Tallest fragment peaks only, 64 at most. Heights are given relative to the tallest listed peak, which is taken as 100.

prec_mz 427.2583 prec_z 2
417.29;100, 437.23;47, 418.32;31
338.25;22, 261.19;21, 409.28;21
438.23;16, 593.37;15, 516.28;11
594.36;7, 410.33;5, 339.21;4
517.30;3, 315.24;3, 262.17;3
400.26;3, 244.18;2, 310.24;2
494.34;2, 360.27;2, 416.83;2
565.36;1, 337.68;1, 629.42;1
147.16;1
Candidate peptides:
* [Gln->pyro-Glu]-QLLVGVNK | confident, 99%
Theoretical neutral mass: 852.5069 Da
Intensity explained: 85%
Cleavages seen: 6 of 7
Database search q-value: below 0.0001
From protein: Tr-type G domain-containing protein (AB1Y20_019518, A0AB34JRC3)
Location: 156-163
Organism: Prymnesium parvum
Neutral mass: 852.502 Da
Order not shown by the fragments: Q1-L2
Labelled peaks:
417.29;100 <y4>, 437.23;47 <b4>, 418.32;31 <unassigned>
338.25;22 <b3>, 261.19;21 <y2>, 409.28;21 <a4>
438.23;16 <b4 M+1>, 593.37;15 <b6>, 516.28;11 <y5>
594.36;7 <b6 M+1>, 410.33;5 <unassigned>, 339.21;4 <unassigned>
517.30;3 <y5 M+1>, 315.24;3 <y6(2+)>, 262.17;3 <unassigned>
400.26;3 <y4-17>, 244.18;2 <y2-17>, 310.24;2 <a3>
494.34;2 <b5>, 360.27;2 <y3>, 416.83;2 <unassigned>
565.36;1 <unassigned>, 337.68;1 <unassigned>, 629.42;1 <unassigned>
147.16;1 <y1>

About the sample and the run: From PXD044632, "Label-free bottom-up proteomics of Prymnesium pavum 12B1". Taxon: Prymnesium parvum. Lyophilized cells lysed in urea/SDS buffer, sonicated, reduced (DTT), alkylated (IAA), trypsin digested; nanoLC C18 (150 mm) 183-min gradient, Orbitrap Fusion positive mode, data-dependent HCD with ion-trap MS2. Experimental condition: strain: 12B1; material: lyophilized cell pellet; extract: tryptic peptides (urea/SDS lysate). The digest was prepared with trypsin. Run on Orbitrap Fusion, fragmented with CID. Low-resolution MS/MS; allow 0.5 m/z on fragment masses.